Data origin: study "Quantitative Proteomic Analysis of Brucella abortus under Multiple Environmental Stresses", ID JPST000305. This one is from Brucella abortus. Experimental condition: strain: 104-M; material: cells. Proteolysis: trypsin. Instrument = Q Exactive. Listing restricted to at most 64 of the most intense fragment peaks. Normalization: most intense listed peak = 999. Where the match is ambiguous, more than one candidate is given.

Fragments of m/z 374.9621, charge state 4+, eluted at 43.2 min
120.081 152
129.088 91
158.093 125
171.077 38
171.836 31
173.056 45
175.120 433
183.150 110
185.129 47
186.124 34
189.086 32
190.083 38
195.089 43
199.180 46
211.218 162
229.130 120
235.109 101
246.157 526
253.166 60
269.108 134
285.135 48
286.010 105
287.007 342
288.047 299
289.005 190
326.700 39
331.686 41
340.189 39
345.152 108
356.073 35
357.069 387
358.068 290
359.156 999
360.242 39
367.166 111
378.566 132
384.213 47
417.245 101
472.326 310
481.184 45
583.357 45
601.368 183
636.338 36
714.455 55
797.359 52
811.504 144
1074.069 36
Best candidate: TDFHGKPLELIAR (confidence 99%)
Formula: C68H109N19O19
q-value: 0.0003
Taxon: Brucella abortus
Observed mass: 1495.819 Da
Residues whose order the peaks leave open: T1-F3, H4-K6
Marked peaks:
120.081 152 F immonium
129.088 91 unknown
158.093 125 y1-NH3
171.077 38 unknown
171.836 31 unknown
173.056 45 unknown
175.120 433 y1
183.150 110 unknown
185.129 47 unknown
186.124 34 unknown
189.086 32 a2
190.083 38 unknown
195.089 43 unknown
199.180 46 unknown
211.218 162 unknown
229.130 120 y2-NH3
235.109 101 unknown
246.157 526 y2
253.166 60 unknown
269.108 134 unknown
285.135 48 unknown
286.010 105 unknown
287.007 342 unknown
288.047 299 unknown
289.005 190 unknown
326.700 39 unknown
331.686 41 unknown
340.189 39 internal PLE
345.152 108 unknown
356.073 35 unknown
357.069 387 unknown
358.068 290 unknown
359.156 999 unknown
360.242 39 unknown
367.166 111 unknown
378.566 132 y10+++
384.213 47 unknown
417.245 101 unknown
472.326 310 y4
481.184 45 unknown
583.357 45 y5-H2O
601.368 183 y5
636.338 36 unknown
714.455 55 y6
797.359 52 unknown
811.504 144 y7
1074.069 36 unknown